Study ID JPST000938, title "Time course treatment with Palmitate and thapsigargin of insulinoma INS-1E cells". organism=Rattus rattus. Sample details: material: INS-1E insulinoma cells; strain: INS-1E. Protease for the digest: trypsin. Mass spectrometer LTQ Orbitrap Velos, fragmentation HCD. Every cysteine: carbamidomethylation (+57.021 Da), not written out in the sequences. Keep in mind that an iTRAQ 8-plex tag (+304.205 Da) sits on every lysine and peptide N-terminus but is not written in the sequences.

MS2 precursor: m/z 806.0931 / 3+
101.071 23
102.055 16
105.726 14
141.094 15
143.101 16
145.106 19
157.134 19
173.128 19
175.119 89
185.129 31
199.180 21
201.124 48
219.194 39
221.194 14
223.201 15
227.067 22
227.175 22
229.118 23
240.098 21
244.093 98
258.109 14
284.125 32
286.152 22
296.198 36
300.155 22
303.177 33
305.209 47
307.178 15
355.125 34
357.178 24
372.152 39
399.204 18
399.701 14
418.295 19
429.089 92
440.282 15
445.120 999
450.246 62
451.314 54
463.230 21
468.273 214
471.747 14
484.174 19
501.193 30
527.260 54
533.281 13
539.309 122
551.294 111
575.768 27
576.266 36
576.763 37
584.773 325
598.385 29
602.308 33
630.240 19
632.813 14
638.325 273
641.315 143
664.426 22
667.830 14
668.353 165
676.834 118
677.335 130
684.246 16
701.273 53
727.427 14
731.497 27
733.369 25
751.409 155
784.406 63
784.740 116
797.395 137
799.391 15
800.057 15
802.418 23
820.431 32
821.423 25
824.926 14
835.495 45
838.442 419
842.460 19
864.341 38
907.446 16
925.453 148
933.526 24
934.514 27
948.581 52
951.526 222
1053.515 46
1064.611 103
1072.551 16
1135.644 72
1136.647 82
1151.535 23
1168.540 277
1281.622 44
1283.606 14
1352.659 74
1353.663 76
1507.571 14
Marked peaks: 175.12 y1 +R; 303.18 y2 +Q; 450.25 y3 +F; 551.29 y4 +T; 638.33 y5 +S; 751.41 y6 +I; 838.44 y7 +S; 951.53 y8 +L; 1064.61 y9 +L; 1135.64 y10 +A; 468.27 b1 +Y; 539.31 b2 +A; 668.35 b3 +E; 797.40 b4 +E; 925.45 b5 +Q; 1053.52 b6 +Q; 1168.54 b7 +D; 1281.62 b8 +L; 1352.66 b9 +A; 286.15 y2-NH3; 533.28 y4-H2O; 820.43 y7-H2O; 821.42 y7-NH3; 907.45 b5-H2O; 440.28 a1; 157.13 internal-LA-CO; 173.13 internal-LS-CO; 185.13 internal-LA; 199.18 internal-LL-CO; 201.12 internal-LS; 227.18 internal-LL; 229.12 internal-DL; 240.10 internal-EQ-H2O; 244.09 internal-QD; 258.11 internal-EQ; 300.16 internal-DLA; 357.18 internal-QDL; 372.15 internal-QQD; 501.19 internal-EQQD; 101.07 immonium Q; 102.06 immonium E; 305.21 whole tag; 1136.65 y10 M+1; 1353.66 b9 M+1
Sequence: YAEEQQDLALLSISTFQR - 99%
Modified residues: only the fixed ones
Order not fixed by the main ion series: none